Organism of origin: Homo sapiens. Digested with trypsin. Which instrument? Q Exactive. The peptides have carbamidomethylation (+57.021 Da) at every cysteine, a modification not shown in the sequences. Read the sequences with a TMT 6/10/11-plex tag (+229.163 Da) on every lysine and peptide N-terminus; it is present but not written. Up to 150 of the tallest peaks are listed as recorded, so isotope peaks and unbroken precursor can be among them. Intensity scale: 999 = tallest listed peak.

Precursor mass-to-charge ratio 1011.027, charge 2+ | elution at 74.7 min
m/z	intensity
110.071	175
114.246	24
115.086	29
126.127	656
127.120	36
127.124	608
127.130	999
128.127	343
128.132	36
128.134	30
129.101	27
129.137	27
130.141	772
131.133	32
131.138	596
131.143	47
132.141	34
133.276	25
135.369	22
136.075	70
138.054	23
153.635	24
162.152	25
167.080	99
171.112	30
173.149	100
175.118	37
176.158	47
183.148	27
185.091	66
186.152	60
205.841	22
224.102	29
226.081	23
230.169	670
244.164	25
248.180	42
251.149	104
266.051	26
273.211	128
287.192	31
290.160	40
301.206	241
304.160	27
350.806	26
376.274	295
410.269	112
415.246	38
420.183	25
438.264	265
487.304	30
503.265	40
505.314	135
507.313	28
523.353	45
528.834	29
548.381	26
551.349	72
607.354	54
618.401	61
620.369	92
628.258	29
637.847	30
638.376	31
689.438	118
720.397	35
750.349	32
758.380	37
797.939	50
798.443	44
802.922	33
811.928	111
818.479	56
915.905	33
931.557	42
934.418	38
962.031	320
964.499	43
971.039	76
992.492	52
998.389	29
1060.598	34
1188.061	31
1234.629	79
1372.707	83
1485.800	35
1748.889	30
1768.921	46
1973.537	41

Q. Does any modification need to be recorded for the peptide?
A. Yes, as follows: phosphorylation on S4.

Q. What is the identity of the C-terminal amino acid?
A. It is lysine (K).

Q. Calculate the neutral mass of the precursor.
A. Result 2020.039 Da; calc: (m/z − 1.00728) × 2.

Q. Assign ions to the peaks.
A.
  110.071 H immonium
  126.127 reporter
  127.120 reporter
  127.124 reporter
  127.130 reporter
  128.127 reporter
  128.132 reporter
  128.134 reporter
  129.137 reporter
  130.141 reporter
  131.133 reporter
  131.138 reporter
  131.143 reporter
  132.141 reporter isotope
  230.169 whole tag
  251.149 internal HL
  273.211 a_1
  301.206 b_1
  376.274 y_1
  410.269 a_2
  438.264 b_2
  487.304 y_2-H2O
  505.314 y_2
  523.353 a_3
  551.349 b_3
  618.401 y_3
  620.369 b_4-H3PO4
  689.438 y_4
  750.349 b_11-NH3^2
  811.928 y_12-H3PO4^2
  818.479 y_5
  931.557 y_6
  962.031 precursor-H3PO4^2
  992.492 b_7-H3PO4
  1060.598 y_7
  1234.629 b_9-H3PO4
  1372.707 y_10-H3PO4
  1485.800 y_11-H3PO4

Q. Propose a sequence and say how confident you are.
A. AHLS(ph)ENELEALEK
Assignment confidence: 99%

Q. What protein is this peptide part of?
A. RNA-binding protein 10 (RBM10, P98175), residues 794 to 806.

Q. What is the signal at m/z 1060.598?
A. m/z: 1060.598 | Ion: y_7 | Description: the last 7 residues (ELEALEK), charge 1+

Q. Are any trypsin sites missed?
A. None were missed.

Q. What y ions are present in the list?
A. y1, y2, y3, y4, y5, y6 and y7.